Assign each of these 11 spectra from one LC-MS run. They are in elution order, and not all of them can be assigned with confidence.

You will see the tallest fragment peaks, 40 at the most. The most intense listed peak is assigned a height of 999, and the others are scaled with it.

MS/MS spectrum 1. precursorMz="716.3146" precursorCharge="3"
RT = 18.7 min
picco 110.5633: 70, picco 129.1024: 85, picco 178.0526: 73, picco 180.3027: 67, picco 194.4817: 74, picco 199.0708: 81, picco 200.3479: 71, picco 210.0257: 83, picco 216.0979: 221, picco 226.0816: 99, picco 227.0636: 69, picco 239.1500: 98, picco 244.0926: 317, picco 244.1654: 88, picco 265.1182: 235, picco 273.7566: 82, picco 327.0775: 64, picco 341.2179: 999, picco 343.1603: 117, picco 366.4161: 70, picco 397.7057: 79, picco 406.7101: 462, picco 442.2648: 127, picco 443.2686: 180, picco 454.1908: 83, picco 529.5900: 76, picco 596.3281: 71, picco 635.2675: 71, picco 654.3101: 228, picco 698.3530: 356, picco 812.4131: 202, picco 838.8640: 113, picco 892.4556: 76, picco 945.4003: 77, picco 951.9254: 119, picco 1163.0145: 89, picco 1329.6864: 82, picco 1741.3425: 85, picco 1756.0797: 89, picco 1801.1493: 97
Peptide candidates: {"NEVQKPSSSEDGSM[+15.9949]GSFSEK selected as M+1": 0.60}
Matched peaks: y6 (654.3101), y9 (945.4003), y18^2 (951.9254), b2 (244.0926), b3 (343.1603), y1-18 (129.1024), b2-18 (226.0816), b2-17 (227.0636), b4-17 (454.1908), a2 (216.0979)

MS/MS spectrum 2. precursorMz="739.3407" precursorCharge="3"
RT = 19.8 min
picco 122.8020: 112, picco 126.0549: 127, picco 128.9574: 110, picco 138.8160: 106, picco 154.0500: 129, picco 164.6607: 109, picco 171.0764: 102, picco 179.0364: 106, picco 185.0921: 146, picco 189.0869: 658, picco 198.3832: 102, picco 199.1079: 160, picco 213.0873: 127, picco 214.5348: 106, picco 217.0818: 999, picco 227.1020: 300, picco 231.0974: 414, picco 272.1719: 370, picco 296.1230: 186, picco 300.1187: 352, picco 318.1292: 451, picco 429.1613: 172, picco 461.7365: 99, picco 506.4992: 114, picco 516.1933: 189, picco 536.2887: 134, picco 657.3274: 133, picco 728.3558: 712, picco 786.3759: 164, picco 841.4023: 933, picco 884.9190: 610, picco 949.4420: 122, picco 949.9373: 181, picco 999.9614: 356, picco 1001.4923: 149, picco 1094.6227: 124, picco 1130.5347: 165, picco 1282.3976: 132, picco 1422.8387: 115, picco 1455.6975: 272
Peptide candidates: {"SETESPEPVEESKEQQEPR selected as M+1": 0.99}
PTMs: none
Molecular formula: C90H143N25O40
Theoretical neutral mass: 2213.9924 Da
Explained intensity: 80%
Order not shown by the fragments: S1-E2, P6-E7, P8-E10, S12-K13, Q15-E17, P18-R19
Matched peaks: y2 (272.1719), y5 (657.3274), y6 (786.3759), y8 (1001.4923), y9 (1130.5347), y12 (1455.6975), y12^2 (728.3558), y14^2 (841.4023), y15^2 (884.9190), y16^2 (949.4420), y17^2 (999.9614), b2 (217.0818), b3 (318.1292), b3-18 (300.1187), b4-18 (429.1613), b5-18 (516.1933), a2 (189.0869), int. SP (185.0921), int. PE-28 (199.1079), int. ET-18 (213.0873), int. PE (227.1020), int. ET (231.0974), y16^2 isotope (949.9373)

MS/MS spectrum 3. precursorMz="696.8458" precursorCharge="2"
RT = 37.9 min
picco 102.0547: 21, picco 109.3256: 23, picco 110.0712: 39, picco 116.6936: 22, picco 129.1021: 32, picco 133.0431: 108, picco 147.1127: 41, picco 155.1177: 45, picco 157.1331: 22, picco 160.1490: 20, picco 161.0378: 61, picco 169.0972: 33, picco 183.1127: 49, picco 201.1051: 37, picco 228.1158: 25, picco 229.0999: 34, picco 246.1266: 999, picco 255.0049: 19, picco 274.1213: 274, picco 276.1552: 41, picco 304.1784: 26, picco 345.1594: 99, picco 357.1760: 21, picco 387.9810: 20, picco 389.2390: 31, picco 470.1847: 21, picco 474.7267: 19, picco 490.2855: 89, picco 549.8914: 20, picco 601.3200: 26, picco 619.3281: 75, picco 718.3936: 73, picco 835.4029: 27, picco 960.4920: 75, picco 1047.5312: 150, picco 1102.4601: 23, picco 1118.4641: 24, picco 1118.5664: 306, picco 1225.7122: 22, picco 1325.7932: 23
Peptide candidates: {"C[+57.0215]IASNQVETLEK selected as M+1": 0.99}
PTMs: carbamidomethylation on C1
Molecular formula: C57H98N16O22S
Theoretical neutral mass: 1390.6762 Da
Explained intensity: 79%
Order not shown by the fragments: C1-I2, N5-Q6
Matched peaks: y1 (147.1127), y2 (276.1552), y3 (389.2390), y4 (490.2855), y5 (619.3281), y6 (718.3936), y8 (960.4920), y9 (1047.5312), y10 (1118.5664), b2 (274.1213), b3 (345.1594), y1-18 (129.1021), y5-18 (601.3200), a1 (133.0431), a2 (246.1266), int. QVE (357.1760), immonium E (102.0547)

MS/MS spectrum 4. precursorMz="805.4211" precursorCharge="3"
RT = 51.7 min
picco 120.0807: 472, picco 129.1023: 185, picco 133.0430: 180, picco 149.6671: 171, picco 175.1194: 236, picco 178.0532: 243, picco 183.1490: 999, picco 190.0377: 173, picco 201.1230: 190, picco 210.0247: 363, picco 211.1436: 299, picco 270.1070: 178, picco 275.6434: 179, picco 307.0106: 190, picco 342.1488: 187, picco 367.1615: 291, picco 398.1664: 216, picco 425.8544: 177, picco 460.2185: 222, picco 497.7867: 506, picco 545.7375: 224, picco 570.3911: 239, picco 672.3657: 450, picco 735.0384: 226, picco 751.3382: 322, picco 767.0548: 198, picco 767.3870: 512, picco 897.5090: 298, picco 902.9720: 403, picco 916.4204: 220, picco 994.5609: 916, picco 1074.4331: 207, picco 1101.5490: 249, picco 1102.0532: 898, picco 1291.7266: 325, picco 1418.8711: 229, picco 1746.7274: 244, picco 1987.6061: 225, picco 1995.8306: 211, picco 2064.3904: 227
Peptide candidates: {"LPPGDGAPASEEPSLPPKPVETAR selected as M+2": 0.90}
PTMs: none
Molecular formula: C106H170N28O36
Theoretical neutral mass: 2411.2333 Da
Explained intensity: 56%
Order not shown by the fragments: P3-A7, P8-E12, P13-L15, P17-K18, P19-A23
Matched peaks: y1 (175.1194), y6 (672.3657), y8 (897.5090), y9 (994.5609), y9^2 (497.7867), y12 (1291.7266), y17^2 (902.9720), y22^2 (1101.5490), y23^3 (767.0548), b2 (211.1436), a2 (183.1490), int. PGD (270.1070), int. PPGD (367.1615), int. PGDGA (398.1664), y23^3 isotope (767.3870), y22^2 isotope (1102.0532)

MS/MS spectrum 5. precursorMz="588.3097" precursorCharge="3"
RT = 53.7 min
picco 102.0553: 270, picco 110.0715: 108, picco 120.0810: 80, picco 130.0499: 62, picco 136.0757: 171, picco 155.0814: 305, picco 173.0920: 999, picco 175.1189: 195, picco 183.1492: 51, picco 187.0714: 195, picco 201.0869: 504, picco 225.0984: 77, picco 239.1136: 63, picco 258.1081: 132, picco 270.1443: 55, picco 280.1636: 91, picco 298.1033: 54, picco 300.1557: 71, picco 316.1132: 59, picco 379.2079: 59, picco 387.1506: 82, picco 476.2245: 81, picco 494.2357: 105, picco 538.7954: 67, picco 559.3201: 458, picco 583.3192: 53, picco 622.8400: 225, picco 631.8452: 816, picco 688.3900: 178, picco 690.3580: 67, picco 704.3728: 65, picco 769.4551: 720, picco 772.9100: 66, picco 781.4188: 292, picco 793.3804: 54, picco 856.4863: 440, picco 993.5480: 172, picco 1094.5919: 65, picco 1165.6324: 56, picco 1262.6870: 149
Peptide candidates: {"AEGELPATHSPIPSSLR selected as M+1": 0.99}
PTMs: none
Molecular formula: C76H124N22O26
Theoretical neutral mass: 1760.9057 Da
Explained intensity: 87%
Order not shown by the fragments: A1-E2, P11-I12, P13-L16
Matched peaks: y1 (175.1189), y5 (559.3201), y5^2 (280.1636), y7 (769.4551), y8 (856.4863), y9 (993.5480), y10 (1094.5919), y11 (1165.6324), y11^2 (583.3192), y12 (1262.6870), y12^2 (631.8452), y13^2 (688.3900), y15^2 (781.4188), b2 (201.0869), b3 (258.1081), b4 (387.1506), y10-18^2 (538.7954), y12-18^2 (622.8400), y15-17^2 (772.9100), a2 (173.0920), int. EG (187.0714), int. HS (225.0984), int. TH (239.1136), int. PAT (270.1443), int. EGE-18 (298.1033), int. GEL (300.1557), int. EGE (316.1132), int. PATHS (494.2357), immonium E (102.0553), immonium H (110.0715)

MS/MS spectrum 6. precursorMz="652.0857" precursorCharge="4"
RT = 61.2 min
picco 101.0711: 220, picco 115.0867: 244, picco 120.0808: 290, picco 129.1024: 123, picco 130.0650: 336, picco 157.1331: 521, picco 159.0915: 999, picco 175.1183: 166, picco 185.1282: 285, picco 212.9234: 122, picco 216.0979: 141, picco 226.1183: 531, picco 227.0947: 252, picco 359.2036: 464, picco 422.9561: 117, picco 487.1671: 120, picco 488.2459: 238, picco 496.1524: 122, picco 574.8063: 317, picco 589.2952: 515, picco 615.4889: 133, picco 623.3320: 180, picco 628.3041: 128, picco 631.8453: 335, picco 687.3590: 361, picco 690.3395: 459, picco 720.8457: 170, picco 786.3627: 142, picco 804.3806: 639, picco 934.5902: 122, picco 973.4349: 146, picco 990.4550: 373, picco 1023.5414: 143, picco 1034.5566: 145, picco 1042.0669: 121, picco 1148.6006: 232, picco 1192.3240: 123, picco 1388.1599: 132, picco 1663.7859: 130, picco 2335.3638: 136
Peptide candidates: {"AILKN[+0.9840]HLDQNPQLQWNTTEPSR selected as M+1": 0.65, "AILKNHLDQ[+0.9840]NPQLQWNTTEPSR selected as M+1": 0.15, "AILKNHLDQN[+0.9840]PQLQWNTTEPSR selected as M+1": 0.10}
Matched peaks for the first candidate: y1 (175.1183), y3 (359.2036), y4 (488.2459), y5 (589.2952), y6 (690.3395), y7 (804.3806), y8 (990.4550), b2 (185.1282), b9 (1034.5566), b10 (1148.6006), b10^2 (574.8063), b11^2 (623.3320), b12^2 (687.3590), y7-18 (786.3627), y8-17 (973.4349), a2 (157.1331), int. NT (216.0979), int. PQ (226.1183), immonium Q (101.0711), immonium W (159.0915)

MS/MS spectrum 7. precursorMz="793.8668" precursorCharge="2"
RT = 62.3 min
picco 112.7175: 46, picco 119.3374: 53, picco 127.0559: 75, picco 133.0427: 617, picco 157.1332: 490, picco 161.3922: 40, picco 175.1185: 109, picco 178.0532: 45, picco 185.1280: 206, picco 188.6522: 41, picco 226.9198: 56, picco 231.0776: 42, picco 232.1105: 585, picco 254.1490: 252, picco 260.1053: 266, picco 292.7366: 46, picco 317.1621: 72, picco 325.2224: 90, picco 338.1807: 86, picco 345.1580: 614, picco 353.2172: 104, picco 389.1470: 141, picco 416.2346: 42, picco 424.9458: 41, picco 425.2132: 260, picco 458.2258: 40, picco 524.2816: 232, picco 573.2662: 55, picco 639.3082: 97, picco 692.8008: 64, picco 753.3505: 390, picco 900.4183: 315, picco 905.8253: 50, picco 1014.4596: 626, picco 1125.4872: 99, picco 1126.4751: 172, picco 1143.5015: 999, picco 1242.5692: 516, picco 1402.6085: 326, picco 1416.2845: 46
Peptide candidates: {"AIC[+57.0215]VENFNDVSYR": 0.99}
PTMs: carbamidomethylation on C3
Molecular formula: C68H103N19O23S
Theoretical neutral mass: 1585.7195 Da
Explained intensity: 87%
Peptide ends: one end was not made by the enzyme
Order not shown by the fragments: A1-I2
Matched peaks: y1 (175.1185), y2 (338.1807), y3 (425.2132), y4 (524.2816), y5 (639.3082), y6 (753.3505), y7 (900.4183), y8 (1014.4596), y9 (1143.5015), y10 (1242.5692), y11 (1402.6085), b2 (185.1280), b3 (345.1580), b5 (573.2662), y9-18 (1125.4872), y9-17 (1126.4751), y11-18^2 (692.8008), a2 (157.1332), a3 (317.1621), int. C[+57.0215]V-28 (232.1105), int. C[+57.0215]V (260.1053), int. C[+57.0215]VE (389.1470), immonium C(cam) (133.0427)

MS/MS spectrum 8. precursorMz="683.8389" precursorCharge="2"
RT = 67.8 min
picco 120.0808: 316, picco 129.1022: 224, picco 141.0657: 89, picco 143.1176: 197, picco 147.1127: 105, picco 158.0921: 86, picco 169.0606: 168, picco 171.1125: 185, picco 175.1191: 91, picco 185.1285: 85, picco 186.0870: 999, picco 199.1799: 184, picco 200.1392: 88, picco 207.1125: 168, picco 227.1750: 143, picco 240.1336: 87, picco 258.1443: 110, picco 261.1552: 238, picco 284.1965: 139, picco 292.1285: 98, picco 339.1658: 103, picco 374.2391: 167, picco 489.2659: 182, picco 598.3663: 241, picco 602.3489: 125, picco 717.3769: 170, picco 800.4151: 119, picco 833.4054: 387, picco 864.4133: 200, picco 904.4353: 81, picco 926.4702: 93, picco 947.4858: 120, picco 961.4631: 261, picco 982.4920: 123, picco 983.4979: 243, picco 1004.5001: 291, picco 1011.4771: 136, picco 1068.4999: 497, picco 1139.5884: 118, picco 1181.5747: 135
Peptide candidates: {"ANLGFM[+15.9949]DIDLNK": 0.99}
PTMs: oxidation on M6
Molecular formula: C59H95N15O20S
Theoretical neutral mass: 1365.6599 Da
Explained intensity: 63%
Peptide ends: one end was not made by the enzyme
Order not shown by the fragments: A1-N2
Matched peaks: y1 (147.1127), y2 (261.1552), y3 (374.2391), y4 (489.2659), y5 (602.3489), y6 (717.3769), y7 (864.4133), y8 (1011.4771), y9 (1068.4999), y10 (1181.5747), b2 (186.0870), y1-18 (129.1022), y7-64 (800.4151), y8-64 (947.4858), y9-64 (1004.5001), b2-17 (169.0606), b4-17 (339.1658), a2 (158.0921), int. LG-28 (143.1176), int. LG (171.1125), immonium F (120.0808)

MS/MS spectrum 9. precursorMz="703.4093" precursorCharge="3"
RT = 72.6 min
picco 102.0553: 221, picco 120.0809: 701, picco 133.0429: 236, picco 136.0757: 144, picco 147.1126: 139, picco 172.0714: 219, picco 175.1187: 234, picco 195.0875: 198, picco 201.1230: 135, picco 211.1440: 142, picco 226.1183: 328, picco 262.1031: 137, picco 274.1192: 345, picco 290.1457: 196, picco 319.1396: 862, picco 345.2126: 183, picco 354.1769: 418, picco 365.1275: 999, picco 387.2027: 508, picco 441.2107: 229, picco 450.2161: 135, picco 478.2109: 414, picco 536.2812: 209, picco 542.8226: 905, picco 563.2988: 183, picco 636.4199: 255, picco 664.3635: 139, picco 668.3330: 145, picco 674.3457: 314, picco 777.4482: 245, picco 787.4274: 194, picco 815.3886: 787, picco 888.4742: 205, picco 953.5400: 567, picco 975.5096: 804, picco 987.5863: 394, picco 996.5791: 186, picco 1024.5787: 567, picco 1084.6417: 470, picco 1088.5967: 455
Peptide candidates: {"GLRPLVSTEAPPIIFATPTK": 0.90}
PTMs: none
Molecular formula: C98H162N24O27
Theoretical neutral mass: 2107.2041 Da
Explained intensity: 35%
Peptide ends: one end was not made by the enzyme
Order not shown by the fragments: G1-V6, S7-E9, P12-I13, F15-T17, P18-T19
Matched peaks: y1 (147.1126), y3 (345.2126), y6 (664.3635), y7 (777.4482), y9 (987.5863), y10 (1084.6417), y10^2 (542.8226), b6 (636.4199), b9 (953.5400), b10 (1024.5787), a10 (996.5791), immonium E (102.0553), immonium F (120.0809)

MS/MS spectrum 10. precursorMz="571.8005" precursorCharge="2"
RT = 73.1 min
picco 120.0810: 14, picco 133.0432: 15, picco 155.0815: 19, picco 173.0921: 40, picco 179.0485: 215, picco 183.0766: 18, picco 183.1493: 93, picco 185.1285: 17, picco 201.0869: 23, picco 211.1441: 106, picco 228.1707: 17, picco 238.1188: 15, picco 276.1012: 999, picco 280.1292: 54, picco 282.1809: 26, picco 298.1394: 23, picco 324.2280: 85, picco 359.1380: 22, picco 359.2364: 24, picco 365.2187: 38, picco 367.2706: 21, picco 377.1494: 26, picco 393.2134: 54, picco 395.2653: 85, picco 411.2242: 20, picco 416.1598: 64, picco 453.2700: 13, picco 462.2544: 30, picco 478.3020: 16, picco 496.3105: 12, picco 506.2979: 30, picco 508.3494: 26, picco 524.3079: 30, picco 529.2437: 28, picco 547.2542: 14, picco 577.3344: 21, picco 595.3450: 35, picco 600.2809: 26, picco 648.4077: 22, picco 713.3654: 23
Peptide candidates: {"EAPLLALGTPC[+57.0215] selected as M+1": 0.99}
PTMs: carbamidomethylation on C11
Molecular formula: C50H84N12O16S
Theoretical neutral mass: 1140.5849 Da
Explained intensity: 91%
Order not shown by the fragments: E1-A2, L7-G8
Matched peaks: y1 (179.0485), y2 (276.1012), y3 (377.1494), y5 (547.2542), b2 (201.0869), b3 (298.1394), b4 (411.2242), b5 (524.3079), b6 (595.3450), y3-18 (359.1380), y4-18 (416.1598), y5-18 (529.2437), y6-18 (600.2809), y7-18 (713.3654), b2-18 (183.0766), b3-18 (280.1292), b4-18 (393.2134), b5-18 (506.2979), b6-18 (577.3344), a2 (173.0921), a5 (496.3105), int. PL-28 (183.1493), int. LA (185.1285), int. PL (211.1441), int. APL (282.1809), int. PLL (324.2280), int. APLL (395.2653), int. PLLAL (508.3494), immonium C(cam) (133.0432)

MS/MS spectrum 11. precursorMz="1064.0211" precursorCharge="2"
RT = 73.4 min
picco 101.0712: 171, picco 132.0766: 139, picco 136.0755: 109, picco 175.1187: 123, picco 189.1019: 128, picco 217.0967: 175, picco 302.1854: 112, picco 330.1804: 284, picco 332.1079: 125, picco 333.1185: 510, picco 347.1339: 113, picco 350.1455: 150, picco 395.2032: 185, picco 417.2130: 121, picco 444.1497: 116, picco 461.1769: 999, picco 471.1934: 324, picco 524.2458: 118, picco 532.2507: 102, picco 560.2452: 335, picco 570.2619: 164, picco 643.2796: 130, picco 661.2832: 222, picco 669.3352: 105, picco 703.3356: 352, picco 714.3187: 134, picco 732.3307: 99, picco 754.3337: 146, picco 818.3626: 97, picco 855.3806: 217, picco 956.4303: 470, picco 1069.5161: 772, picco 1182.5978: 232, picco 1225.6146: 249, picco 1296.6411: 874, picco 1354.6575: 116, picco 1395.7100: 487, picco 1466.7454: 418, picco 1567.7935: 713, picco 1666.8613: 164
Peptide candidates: {"NW[+31.9898]QVTAVNILTTTEEGYR": 0.90}
PTMs: dioxidation on W2
Molecular formula: C92H143N25O33
Theoretical neutral mass: 2126.0280 Da
Explained intensity: 73%
Order not shown by the fragments: N1-W2, T13-E14, G16-Y17
Matched peaks: y1 (175.1187), y3 (395.2032), y4 (524.2458), y6 (754.3337), y7 (855.3806), y8 (956.4303), y9 (1069.5161), y10 (1182.5978), y11 (1296.6411), y12 (1395.7100), y13 (1466.7454), y14 (1567.7935), y15 (1666.8613), b2 (333.1185), b3 (461.1769), b4 (560.2452), b6 (732.3307), b3-17 (444.1497), b5-18 (643.2796), b6-18 (714.3187), a4 (532.2507), int. W[+31.9898]Q (347.1339), immonium Q (101.0712), immonium Y (136.0755)

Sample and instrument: Source species: Sus scrofa domesticus. Native AMPA receptor complexes were purified from pig cerebellar synaptosomes with a GluA4-selective nanobody and analysed by label-free semi-quantitative proteomics to define core subunit and auxiliary subunit (TARP) composition. Triplicate purifications compared digitonin solubilisation, solubilisation with LMNG, and digitonin solubilisation after immunodepletion of GluA2. Recorded for this sample: material: cerebellar synaptosome AMPA receptor complexes; treatment: GluA4 nanobody (Nb74) pull-down. Proteolysis was carried out with trypsin. Mass spectrometer Q Exactive Plus, fragmentation HCD.